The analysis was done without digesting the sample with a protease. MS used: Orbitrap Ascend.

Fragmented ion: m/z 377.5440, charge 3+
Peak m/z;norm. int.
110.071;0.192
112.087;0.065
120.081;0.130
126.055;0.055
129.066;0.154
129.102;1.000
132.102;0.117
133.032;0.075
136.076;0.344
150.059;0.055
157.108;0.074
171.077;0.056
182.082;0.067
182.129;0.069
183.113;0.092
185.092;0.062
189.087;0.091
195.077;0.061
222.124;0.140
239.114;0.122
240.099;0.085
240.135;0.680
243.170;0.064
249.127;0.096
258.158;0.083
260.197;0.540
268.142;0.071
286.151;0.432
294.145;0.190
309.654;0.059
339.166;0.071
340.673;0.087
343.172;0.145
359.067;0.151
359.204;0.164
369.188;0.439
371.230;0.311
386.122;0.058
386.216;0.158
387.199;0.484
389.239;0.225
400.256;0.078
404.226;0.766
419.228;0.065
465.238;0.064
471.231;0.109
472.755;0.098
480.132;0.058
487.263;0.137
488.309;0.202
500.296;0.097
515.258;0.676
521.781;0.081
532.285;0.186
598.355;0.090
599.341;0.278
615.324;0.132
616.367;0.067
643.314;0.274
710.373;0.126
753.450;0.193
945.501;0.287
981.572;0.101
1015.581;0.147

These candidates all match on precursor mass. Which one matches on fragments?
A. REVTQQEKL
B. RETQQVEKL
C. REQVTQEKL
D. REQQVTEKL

Final answer: B, RETQQVEKL.

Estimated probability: 99%
Peaks accounted for: 112.087 is R-NH3 immonium; 132.102 is y1; 243.170 is y2-NH3; 249.127 is b4-H2O++; 258.158 is a2; 260.197 is y2; 268.142 is b2-H2O; 286.151 is b2; 359.204 is a3; 369.188 is b3-H2O; 371.230 is y3-H2O; 387.199 is b3; 389.239 is y3; 487.263 is a4; 488.309 is y4; 515.258 is b4; 598.355 is y5-H2O; 599.341 is y5-NH3; 615.324 is a5; 616.367 is y5; 643.314 is b5